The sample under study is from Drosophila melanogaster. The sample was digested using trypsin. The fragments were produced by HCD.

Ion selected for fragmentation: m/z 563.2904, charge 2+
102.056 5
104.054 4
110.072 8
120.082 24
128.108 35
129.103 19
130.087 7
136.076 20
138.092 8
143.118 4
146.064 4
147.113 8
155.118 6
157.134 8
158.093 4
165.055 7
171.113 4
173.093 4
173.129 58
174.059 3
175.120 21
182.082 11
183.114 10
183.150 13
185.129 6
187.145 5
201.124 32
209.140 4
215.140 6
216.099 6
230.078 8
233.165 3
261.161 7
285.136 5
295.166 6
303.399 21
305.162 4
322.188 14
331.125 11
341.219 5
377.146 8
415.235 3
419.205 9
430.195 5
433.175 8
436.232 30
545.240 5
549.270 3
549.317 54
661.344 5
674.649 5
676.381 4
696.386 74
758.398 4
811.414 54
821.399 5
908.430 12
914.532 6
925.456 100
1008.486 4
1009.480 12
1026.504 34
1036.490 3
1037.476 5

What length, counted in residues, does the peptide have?
Its length is 9 residues.

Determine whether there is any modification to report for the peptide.
None.

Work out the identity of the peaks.
immonium F 120.082
y1-NH3 158.093
a2 173.129
y1 175.120
b2-H2O 183.114
b2 201.124
int. TN 216.099
int. ND 230.078
int. FL-CO 233.165
int. FL 261.161
y2-NH3 305.162
y2 322.188
int. TND 331.125
int. NDF 377.146
y3-NH3 419.205
b4 430.195
y3 436.232
y4 549.317
y5 696.386
y6 811.414
y7-NH3 908.430
y7 925.456
y8-H2O 1008.486
y8-NH3 1009.480
y8 1026.504

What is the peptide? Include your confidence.
VTNDFLNFR
Certainty: 0.99
Also possible: n/a

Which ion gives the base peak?
It is y7 at m/z 925.456: the last 7 residues (NDFLNFR), charge 1+.

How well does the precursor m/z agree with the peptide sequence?
That is an error of +4.3 ppm, since the calculated m/z is 563.2880.

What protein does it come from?
Pyruvate carboxylase (Pcb, Q0E9E2), residues 1034 to 1042; the same sequence is also encoded elsewhere (other genes: 1).